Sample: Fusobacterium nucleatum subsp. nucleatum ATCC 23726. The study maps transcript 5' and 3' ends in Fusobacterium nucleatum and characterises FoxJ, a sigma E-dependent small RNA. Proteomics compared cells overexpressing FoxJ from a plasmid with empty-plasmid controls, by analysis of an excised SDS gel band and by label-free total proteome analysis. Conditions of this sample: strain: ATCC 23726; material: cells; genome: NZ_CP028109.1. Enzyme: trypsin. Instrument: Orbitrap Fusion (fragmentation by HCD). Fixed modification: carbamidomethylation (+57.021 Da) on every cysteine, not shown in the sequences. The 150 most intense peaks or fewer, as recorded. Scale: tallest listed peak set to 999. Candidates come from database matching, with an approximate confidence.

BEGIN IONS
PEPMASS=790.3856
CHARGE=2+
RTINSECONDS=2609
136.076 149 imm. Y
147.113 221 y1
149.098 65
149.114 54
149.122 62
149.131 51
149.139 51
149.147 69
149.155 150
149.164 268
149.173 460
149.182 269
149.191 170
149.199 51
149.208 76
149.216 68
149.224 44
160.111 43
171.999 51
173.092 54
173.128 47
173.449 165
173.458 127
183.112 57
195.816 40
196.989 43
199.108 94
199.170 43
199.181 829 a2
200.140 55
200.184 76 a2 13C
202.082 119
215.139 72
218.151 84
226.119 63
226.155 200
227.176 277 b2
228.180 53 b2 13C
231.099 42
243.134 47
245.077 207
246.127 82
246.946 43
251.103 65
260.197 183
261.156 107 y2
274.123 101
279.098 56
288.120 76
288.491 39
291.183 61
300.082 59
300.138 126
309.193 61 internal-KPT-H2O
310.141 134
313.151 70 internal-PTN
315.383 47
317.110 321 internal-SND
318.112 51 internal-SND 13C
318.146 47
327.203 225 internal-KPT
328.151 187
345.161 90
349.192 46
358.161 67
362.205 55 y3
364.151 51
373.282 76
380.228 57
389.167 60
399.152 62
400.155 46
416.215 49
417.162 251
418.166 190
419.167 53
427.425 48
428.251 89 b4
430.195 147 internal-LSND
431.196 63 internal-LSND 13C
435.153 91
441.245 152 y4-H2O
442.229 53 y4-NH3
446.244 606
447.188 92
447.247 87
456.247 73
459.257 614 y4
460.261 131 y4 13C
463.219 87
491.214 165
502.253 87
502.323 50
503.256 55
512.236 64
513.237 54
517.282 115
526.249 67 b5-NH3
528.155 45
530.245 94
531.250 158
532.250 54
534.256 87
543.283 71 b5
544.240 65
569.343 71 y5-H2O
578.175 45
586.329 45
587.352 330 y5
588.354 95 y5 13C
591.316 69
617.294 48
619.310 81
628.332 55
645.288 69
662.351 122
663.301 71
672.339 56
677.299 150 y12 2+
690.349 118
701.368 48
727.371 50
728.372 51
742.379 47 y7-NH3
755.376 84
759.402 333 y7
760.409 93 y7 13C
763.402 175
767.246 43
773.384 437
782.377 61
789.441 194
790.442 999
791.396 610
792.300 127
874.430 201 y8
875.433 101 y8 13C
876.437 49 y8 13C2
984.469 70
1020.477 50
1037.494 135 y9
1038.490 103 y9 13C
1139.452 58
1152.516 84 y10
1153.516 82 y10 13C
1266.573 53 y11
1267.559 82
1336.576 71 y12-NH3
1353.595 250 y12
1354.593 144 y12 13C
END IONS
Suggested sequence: LLSNDYN[Deamidated]GDKPTNK, 99%
Mods: deamidation on N7
Elemental formula: C67H106N18O26
Calculated monoisotopic mass: 1578.7526 Da
Precursor error: +2.6 ppm
Matched intensity: 34%
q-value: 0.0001
Protein: Rhodanese-like protein (HMPREF0397_1546, D5REB1)
Protein positions: 82-95
Organism: Fusobacterium nucleatum
Residues the ladder does not order: G8-D9